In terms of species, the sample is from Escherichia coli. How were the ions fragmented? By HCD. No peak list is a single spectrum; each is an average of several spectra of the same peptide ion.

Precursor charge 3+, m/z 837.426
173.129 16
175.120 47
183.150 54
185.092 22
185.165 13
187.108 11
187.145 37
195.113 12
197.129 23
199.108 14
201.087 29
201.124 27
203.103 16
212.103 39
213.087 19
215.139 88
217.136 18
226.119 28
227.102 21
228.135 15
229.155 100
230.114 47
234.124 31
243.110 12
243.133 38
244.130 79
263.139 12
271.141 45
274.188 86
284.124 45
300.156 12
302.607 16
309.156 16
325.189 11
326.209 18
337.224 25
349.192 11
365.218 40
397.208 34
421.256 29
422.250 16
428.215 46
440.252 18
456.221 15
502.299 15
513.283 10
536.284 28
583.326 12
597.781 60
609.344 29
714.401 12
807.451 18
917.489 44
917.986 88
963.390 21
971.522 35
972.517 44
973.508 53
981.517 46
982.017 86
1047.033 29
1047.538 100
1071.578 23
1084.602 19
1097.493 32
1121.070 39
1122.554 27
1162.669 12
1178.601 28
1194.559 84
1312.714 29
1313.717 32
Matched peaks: 175.120 [y1 +R] | 274.188 [y2 +V] | 421.256 [y3 +F] | 536.284 [y4 +D] | 1071.578 [y9] | 714.401 [y12 2+ +ISR] | 807.451 [y13 2+ +W] | 917.489 [y15 2+ +GY] | 981.517 [y16 2+ +Q] | 1047.033 [y17 2+ +M] | 271.141 [b3 +GVN] | 972.517 [y16-H2O 2+] | 917.986 [y15 2+ isotope] | 982.017 [y16 2+ isotope]
Possible identities:
1) GVNFMQGYWISRPLPLDDFVR 0.99
Modified residues: none | Monoisotopic mass: 2509.2576 Da | Protein: Probable cyclic di-GMP phosphodiesterase PdeN (pdeN, P76446) | Position in protein: 488-508 | Residues the ladder does not order: G1-N3, G7-Y8, I10-R12, P13-D17